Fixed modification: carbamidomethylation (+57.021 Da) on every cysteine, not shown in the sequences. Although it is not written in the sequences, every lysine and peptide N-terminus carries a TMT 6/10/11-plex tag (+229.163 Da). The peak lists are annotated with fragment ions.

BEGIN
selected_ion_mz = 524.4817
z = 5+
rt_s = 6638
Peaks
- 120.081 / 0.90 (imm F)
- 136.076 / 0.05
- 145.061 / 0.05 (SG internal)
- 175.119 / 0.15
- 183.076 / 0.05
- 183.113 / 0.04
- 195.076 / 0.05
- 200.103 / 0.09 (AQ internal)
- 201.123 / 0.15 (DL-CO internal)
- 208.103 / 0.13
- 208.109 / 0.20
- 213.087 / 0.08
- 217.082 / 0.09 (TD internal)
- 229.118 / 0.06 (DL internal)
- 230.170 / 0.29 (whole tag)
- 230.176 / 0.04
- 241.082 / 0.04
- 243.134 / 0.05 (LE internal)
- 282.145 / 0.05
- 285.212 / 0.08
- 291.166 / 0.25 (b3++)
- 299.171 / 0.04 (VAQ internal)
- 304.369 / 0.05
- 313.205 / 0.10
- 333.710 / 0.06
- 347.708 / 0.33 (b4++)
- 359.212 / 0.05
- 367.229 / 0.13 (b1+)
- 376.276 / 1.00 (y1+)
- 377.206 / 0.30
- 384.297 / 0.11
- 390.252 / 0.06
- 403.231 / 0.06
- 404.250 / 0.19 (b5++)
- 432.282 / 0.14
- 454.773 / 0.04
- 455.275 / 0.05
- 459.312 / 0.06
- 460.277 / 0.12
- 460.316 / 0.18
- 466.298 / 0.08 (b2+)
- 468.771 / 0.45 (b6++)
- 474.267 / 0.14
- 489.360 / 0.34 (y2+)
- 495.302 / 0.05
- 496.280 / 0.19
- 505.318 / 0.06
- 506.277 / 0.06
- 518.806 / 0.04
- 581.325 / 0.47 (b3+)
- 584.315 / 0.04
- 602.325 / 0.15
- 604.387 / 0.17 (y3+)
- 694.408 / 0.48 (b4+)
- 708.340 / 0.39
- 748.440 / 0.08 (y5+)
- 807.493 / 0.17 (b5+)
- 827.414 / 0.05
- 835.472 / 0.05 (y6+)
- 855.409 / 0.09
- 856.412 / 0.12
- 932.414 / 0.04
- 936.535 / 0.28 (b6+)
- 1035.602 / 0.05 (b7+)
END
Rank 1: HVDLLEVAQETDGFSGSDLK (prob. 99%)
Modifications: only the fixed ones; Formula: C109[13C]8H186N26[15N]2O39; Share of listed intensity explained: 62%; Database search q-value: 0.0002; Species: Homo sapiens; Measured neutral mass: 2617.372 Da

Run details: Organism: Homo sapiens. Conditions of this sample: run type: fraction series; material: cells; fraction: 3. Proteins were proteolysed with trypsin. Instrument: Q Exactive HF, HCD.